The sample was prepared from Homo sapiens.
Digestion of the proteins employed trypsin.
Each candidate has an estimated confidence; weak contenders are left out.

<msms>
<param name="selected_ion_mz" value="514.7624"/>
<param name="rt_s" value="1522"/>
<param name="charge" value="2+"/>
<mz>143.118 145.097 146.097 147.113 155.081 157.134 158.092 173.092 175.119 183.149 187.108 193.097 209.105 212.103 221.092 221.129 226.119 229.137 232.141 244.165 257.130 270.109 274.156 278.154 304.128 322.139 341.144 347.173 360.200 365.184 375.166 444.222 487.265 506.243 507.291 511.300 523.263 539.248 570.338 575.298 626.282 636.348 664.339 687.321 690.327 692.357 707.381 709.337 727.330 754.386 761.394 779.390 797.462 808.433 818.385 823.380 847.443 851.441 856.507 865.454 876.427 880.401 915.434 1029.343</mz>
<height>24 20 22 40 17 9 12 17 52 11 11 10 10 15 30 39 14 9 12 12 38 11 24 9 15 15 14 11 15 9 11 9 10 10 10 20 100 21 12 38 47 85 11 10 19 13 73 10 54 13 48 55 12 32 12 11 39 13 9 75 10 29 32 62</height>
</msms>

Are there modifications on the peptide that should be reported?
Yes, it bears oxidation on M8.

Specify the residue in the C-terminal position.
Arginine [R].

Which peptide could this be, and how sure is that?
LPQDPVGM(ox)R (confidence 0.99)

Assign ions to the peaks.
ion	m/z
y1-NH3	158.092
y1	175.119
a2	183.149
y5-CH4SO	511.300
y5	575.298
y6	690.327
b7	707.381
y7-CH4SO	754.386
y7	818.385
y8-CH4SO	851.441
y8	915.434

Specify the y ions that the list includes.
y1, y5, y6, y7 and y8.

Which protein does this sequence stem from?
Apolipoprotein A-V (APOA5, Q6Q788), residues 85 to 93.